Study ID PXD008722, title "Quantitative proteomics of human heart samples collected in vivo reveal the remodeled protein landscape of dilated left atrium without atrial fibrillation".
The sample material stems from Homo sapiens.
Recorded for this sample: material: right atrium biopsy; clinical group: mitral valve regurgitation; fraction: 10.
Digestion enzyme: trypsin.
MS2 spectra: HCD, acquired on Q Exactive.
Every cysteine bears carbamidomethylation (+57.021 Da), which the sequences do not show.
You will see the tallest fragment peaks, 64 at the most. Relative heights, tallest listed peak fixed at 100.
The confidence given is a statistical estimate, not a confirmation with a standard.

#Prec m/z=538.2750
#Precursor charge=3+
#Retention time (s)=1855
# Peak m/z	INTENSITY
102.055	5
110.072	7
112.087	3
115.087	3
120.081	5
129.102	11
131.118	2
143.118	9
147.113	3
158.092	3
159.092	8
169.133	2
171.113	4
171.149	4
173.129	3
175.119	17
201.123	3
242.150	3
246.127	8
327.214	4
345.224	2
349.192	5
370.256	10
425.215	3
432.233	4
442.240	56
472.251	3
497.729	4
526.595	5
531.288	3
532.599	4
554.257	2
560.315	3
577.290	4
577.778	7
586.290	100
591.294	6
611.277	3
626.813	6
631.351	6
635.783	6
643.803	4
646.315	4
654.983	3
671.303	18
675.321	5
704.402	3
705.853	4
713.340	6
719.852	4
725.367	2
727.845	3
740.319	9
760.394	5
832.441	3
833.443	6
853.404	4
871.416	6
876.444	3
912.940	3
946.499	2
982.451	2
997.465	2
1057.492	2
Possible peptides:
- GLRDPWGRNEAWR	0.99
Mods: none
Precursor mass error: +0.8 ppm
Backbone bonds with an ion: 8 of 12
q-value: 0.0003
Source protein: NADH dehydrogenase [ubiquinone] 1 beta subcomplex subunit 3 (NDUFB3, O43676)
Taxon: Homo sapiens
Neutral mass: 1611.803 Da
Order not shown by the fragments: G1-L2, P5-W6, G7-R8, N9-E10
Explained peaks:
immonium E: 102.06
immonium R-NH3: 112.09
a2: 143.12
y1-NH3: 158.09
immonium W: 159.09
b2: 171.11
y1: 175.12
b3: 327.21
b4-NH3: 425.22
y3: 432.23
b4: 442.24
p-NH3^3: 532.60
y9-H2O^2: 577.29
y9-NH3^2: 577.78
y9^2: 586.29
b10^2: 591.29
b11^2: 626.81
y10^2: 643.80
y5: 675.32
y11-NH3^2: 713.34
b12^2: 719.85
b6: 725.37
y7-NH3: 871.42
y8-NH3: 1057.49